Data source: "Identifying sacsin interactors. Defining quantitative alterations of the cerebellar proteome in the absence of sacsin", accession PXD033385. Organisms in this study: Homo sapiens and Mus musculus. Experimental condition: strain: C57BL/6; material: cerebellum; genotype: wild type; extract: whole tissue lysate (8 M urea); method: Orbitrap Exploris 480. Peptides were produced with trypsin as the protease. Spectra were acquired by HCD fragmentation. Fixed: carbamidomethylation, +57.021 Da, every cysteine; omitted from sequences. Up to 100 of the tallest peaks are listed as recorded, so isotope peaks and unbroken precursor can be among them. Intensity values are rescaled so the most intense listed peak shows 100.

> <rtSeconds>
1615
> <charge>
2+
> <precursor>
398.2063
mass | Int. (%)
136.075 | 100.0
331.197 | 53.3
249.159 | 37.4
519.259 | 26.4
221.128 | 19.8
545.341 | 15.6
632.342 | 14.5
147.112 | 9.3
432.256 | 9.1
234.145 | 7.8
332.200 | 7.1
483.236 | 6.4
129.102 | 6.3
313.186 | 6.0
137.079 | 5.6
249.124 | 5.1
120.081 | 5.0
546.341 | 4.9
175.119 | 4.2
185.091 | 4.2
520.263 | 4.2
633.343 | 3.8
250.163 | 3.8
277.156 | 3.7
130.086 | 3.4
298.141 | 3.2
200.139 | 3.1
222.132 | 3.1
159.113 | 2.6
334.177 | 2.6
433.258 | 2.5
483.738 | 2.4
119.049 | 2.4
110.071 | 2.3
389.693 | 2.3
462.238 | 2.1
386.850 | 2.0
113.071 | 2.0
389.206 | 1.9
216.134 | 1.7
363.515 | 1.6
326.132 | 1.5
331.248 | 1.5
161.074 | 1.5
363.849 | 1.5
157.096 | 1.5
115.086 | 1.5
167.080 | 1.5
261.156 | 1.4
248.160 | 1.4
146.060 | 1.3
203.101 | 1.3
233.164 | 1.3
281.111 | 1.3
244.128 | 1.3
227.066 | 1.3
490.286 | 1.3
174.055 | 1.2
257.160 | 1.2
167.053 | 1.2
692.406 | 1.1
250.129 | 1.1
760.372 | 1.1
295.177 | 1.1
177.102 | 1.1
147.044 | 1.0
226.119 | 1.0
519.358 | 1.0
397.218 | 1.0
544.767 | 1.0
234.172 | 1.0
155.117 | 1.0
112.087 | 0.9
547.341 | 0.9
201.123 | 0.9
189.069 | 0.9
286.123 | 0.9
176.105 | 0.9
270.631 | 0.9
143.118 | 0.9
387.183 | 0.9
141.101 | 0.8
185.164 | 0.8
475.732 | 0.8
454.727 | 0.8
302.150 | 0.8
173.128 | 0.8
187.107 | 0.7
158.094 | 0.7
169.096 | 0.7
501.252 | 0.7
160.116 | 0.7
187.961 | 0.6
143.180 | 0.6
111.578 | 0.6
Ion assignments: 147.11 (y1 +K); 234.15 (y2 +S); 331.20 (y3 +P); 462.24 (y4 +M); 519.26 (y5 +G); 632.34 (y6 +L); 277.16 (b2 +YL); 334.18 (b3 +G); 129.10 (y1-H2O); 130.09 (y1-NH3); 216.13 (y2-H2O); 313.19 (y3-H2O); 501.25 (y5-H2O); 249.16 (a2); 389.21 (precursor-H2O 2+); 389.69 (precursor-NH3 2+); 157.10 (internal PS-CO); 161.07 (internal GM-CO); 167.08 (internal PS-H2O); 185.09 (internal PS); 189.07 (internal GM); 286.12 (internal GMP); 302.15 (internal LGM); 136.08 (imm(Y)); 137.08 (imm(Y) isotope); 250.16 (a2 isotope); 332.20 (y3 isotope); 520.26 (y5 isotope); 633.34 (y6 isotope)
Sequence: YLGMPSK (prob. 0.99)
Mods: none
Molecular formula: C36H58N8O10S
Monoisotopic mass: 794.3997 Da
Precursor mass error: -2.0 ppm
Bonds covered: 6 of 6
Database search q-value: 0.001